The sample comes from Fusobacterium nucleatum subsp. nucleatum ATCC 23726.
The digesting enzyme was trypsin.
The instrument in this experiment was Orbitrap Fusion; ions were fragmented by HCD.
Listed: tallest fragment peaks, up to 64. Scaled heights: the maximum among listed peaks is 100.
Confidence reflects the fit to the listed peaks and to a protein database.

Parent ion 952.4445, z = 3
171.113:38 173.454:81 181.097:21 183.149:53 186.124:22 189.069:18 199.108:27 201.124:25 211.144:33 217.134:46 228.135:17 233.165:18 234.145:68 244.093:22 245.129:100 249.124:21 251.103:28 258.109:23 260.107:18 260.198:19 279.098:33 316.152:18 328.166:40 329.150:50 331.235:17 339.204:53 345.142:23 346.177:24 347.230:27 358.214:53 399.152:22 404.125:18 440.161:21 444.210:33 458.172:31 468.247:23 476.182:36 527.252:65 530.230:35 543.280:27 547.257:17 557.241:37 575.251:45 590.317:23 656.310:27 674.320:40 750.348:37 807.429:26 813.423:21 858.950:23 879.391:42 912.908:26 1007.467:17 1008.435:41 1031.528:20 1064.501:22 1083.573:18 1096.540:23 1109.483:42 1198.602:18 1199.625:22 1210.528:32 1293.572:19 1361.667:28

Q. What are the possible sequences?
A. MGATDVVPFLPIQEM[Oxidation]TTEEC[Carbamidomethyl]NEISK [almost certain]

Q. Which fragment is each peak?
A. b(2) at 189.07, y(2) at 234.15, b(3) at 260.11, internal-TDV at 316.15, internal-PIQ at 339.20, internal-GATD at 345.14, y(3) at 347.23, internal-PFL at 358.21, internal-EC[Carbamidomethyl]N at 404.13, internal-NEIS at 444.21, b(5)-H2O at 458.17, internal-PIQE at 468.25, b(5) at 476.18, a(6) at 547.26, b(6)-H2O at 557.24, b(6) at 575.25, y(5) at 590.32, b(7)-H2O at 656.31, b(7) at 674.32, y(6) at 750.35, y(7) at 879.39, y(15)++ at 912.91, y(8) at 1008.44, b(10) at 1031.53, y(9) at 1109.48, y(10) at 1210.53, y(11)-CH4SO at 1293.57

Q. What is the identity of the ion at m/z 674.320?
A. Ion: b(7). m/z: 674.320. Corresponds to the first 7 residues (MGATDVV), charge 1+.

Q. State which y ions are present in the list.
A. y2, y3, y5, y6, y7, y8, y9, y10 and y15.

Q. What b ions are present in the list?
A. b2, b3, b5, b6, b7 and b10.

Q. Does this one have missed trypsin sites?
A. It has none.